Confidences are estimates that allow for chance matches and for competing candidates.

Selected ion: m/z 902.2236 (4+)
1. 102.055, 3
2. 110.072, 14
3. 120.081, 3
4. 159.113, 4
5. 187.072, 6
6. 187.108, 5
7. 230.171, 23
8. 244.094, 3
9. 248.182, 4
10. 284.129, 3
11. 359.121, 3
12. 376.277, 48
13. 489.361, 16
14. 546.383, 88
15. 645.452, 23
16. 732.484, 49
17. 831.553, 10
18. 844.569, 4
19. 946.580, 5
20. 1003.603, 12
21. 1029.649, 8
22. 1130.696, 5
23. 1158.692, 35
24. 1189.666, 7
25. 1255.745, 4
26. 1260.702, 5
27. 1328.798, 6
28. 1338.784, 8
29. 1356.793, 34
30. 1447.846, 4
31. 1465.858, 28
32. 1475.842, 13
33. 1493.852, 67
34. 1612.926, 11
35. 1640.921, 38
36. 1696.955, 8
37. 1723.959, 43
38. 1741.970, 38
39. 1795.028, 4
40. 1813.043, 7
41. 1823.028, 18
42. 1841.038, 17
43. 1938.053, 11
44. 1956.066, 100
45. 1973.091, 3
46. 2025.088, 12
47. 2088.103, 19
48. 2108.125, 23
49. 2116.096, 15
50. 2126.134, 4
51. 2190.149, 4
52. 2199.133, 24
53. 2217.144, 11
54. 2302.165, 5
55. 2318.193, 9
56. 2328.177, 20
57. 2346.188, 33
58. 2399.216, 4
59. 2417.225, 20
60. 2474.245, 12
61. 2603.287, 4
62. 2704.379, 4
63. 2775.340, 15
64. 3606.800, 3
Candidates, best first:
1) [+229.1629]-SGLK[+229.1629]ANEPTHFTVDC[+57.0215]TEAGEGDVSVGIK[+229.1629]: firm
Theoretical neutral mass: 3604.8652 Da
Precursor mass error: +0.0 ppm
Matched intensity: 92%
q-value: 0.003
From protein: Filamin-B (FLNB, O75369)
Protein positions: 755-782
Order not fixed by the main ion series: S1-K4, A5-N6
Annotation:
1. 102.055, 3 (Imm-E)
2. 110.072, 14 (Imm-H)
3. 120.081, 3 (Imm-F)
4. 159.113, 4 (internal-VS-CO)
5. 187.072, 6 (internal-GE)
6. 187.108, 5 (internal-VS)
7. 230.171, 23 (cleaved tag)
8. 244.094, 3 (internal-NE)
9. 248.182, 4 (n/a)
10. 284.129, 3 (n/a)
11. 359.121, 3 (internal-GEGD)
12. 376.277, 48 (y1)
13. 489.361, 16 (y2)
14. 546.383, 88 (y3)
15. 645.452, 23 (y4)
16. 732.484, 49 (y5)
17. 831.553, 10 (y6)
18. 844.569, 4 (b4)
19. 946.580, 5 (y7)
20. 1003.603, 12 (y8)
21. 1029.649, 8 (b6)
22. 1130.696, 5 (a7)
23. 1158.692, 35 (b7)
24. 1189.666, 7 (y10)
25. 1255.745, 4 (b8)
26. 1260.702, 5 (y11)
27. 1328.798, 6 (a9)
28. 1338.784, 8 (b9-H2O)
29. 1356.793, 34 (b9)
30. 1447.846, 4 (n/a)
31. 1465.858, 28 (a10)
32. 1475.842, 13 (b10-H2O)
33. 1493.852, 67 (b10)
34. 1612.926, 11 (a11)
35. 1640.921, 38 (b11)
36. 1696.955, 8 (n/a)
37. 1723.959, 43 (b12-H2O)
38. 1741.970, 38 (b12)
39. 1795.028, 4 (n/a)
40. 1813.043, 7 (a13)
41. 1823.028, 18 (b13-H2O)
42. 1841.038, 17 (b13)
43. 1938.053, 11 (b14-H2O)
44. 1956.066, 100 (b14)
45. 1973.091, 3 (n/a)
46. 2025.088, 12 (n/a)
47. 2088.103, 19 (a15)
48. 2108.125, 23 (n/a)
49. 2116.096, 15 (b15)
50. 2126.134, 4 (n/a)
51. 2190.149, 4 (n/a)
52. 2199.133, 24 (b16-H2O)
53. 2217.144, 11 (b16)
54. 2302.165, 5 (n/a)
55. 2318.193, 9 (a17)
56. 2328.177, 20 (b17-H2O)
57. 2346.188, 33 (b17)
58. 2399.216, 4 (b18-H2O)
59. 2417.225, 20 (b18)
60. 2474.245, 12 (b19)
61. 2603.287, 4 (b20)
62. 2704.379, 4 (n/a)
63. 2775.340, 15 (b22)
64. 3606.800, 3 (n/a)

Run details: Sample: Homo sapiens. Recorded for this sample: strain: iPSC line with NKX2-1 GFP and SFTPC tdTomato reporters; material: iPSC-derived alveolar epithelial type 2 cells; genotype: doxycycline-inducible KRAS G12D in AAVS1; extract: whole proteome; tmt mix: doxycycline vs vehicle. Peptides were generated by digestion with trypsin. The instrument in this experiment was Q Exactive HF-X. Note that fragments of known charge are reported as if singly charged.